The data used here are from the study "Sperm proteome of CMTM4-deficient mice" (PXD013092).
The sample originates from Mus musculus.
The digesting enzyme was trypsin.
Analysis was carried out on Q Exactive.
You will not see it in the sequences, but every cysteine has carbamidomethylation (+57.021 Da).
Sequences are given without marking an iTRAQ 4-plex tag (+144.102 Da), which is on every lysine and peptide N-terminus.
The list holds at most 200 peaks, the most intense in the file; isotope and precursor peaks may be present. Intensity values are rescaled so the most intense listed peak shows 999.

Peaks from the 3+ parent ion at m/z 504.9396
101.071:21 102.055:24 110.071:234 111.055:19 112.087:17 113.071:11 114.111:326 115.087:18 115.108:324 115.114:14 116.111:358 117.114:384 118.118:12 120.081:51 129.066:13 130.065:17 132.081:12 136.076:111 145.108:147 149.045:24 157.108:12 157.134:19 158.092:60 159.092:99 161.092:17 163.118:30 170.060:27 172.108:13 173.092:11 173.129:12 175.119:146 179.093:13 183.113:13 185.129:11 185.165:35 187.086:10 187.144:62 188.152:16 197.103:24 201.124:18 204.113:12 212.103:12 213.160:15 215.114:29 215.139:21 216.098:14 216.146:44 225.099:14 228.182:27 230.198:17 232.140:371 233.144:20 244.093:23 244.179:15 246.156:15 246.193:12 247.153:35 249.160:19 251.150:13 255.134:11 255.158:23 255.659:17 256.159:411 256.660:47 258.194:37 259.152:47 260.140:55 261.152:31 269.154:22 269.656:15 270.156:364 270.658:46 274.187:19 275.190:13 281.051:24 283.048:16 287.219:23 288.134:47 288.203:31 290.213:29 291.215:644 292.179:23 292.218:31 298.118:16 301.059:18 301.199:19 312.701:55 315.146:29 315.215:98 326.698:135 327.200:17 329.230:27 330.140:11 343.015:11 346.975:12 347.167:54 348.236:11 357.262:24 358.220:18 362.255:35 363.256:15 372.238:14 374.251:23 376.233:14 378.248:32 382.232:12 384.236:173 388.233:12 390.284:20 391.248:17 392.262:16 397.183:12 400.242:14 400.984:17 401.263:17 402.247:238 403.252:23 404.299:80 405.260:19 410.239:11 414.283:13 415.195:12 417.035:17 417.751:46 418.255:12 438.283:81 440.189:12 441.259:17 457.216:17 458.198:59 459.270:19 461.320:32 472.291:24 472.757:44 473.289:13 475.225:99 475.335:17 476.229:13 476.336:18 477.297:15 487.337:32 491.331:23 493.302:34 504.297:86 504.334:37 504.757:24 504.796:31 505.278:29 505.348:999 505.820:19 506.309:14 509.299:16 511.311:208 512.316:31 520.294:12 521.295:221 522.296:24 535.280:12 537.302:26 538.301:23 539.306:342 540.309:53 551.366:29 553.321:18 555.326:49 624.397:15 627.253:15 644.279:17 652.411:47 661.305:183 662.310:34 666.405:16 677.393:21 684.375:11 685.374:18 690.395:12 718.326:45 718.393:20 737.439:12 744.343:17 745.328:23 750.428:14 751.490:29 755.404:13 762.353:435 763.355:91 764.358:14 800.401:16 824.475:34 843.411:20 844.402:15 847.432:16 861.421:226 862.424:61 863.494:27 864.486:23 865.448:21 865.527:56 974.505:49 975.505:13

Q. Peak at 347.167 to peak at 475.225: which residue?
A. The match is glutamine (Q): gap 128.058, residue mass 128.059.

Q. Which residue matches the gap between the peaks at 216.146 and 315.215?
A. Spacing 99.069 -> valine (V), residue mass 99.068.

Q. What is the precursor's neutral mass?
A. The neutral mass is 1511.797 Da, from (m/z − 1.00728) × 3.

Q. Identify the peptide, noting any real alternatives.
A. AVSHLVTWQDGR (confident)

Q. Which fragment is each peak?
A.
ion	m/z
y1	175.12
y2	232.14
y3	347.17
y4	475.23
y5	661.31
y6	762.35
y7	861.42
y8	974.51
b1	216.15
b2	315.22
b3	402.25
b4	539.31
b4 2+	270.16
b5 2+	326.70
b6 2+	376.23
y1-H2O	157.11
y1-NH3	158.09
y2-NH3	215.11
y3-NH3	330.14
y4-H2O	457.22
y4-NH3	458.20
y5-NH3	644.28
y6-H2O	744.34
y6-NH3	745.33
y7-H2O	843.41
y7-NH3	844.40
b3-H2O	384.24
b4-H2O	521.30
b4-H2O 2+	261.15
b7-H2O 2+	417.75
a1	188.15
a2	287.22
a3	374.25
a4	511.31
internal VT-CO	173.13
internal VT-H2O	183.11
internal LV-CO	185.17
internal SH-CO	197.10
internal VT	201.12
internal LV	213.16
internal QD-CO	216.10
internal SH	225.10
internal QD	244.09
internal HL	251.15
internal TW-CO	260.14
internal TW	288.13
internal WQ	315.15
Imm-Q	101.07
Imm-H	110.07
Imm-R-NH3	112.09
Imm-W	159.09
cleaved tag	145.11
reporter ion	114.11
reporter ion	115.11
reporter ion	115.11
reporter ion	116.11
reporter ion	117.11
reporter ion M+1	118.12
y2 M+1	233.14
b4 2+ M+1	270.66
b5 2+ M+1	327.20
b3 M+1	403.25
b7-H2O 2+ M+1	418.26
y4 M+1	476.23
a4 M+1	512.32
b4-H2O M+1	522.30
b4 M+1	540.31
y5 M+1	662.31
y6 M+1	763.36
y6 M+2	764.36
y7 M+1	862.42
y8 M+1	975.51

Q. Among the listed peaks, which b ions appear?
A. b1, b2, b3, b4, b5 and b6.

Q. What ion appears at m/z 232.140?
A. m/z 232.140 is due to y2, that is, the last 2 residues (GR), charge 1+.

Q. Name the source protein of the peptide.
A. Sedoheptulokinase (Shpk, Q9D5J6), residues 118 to 129.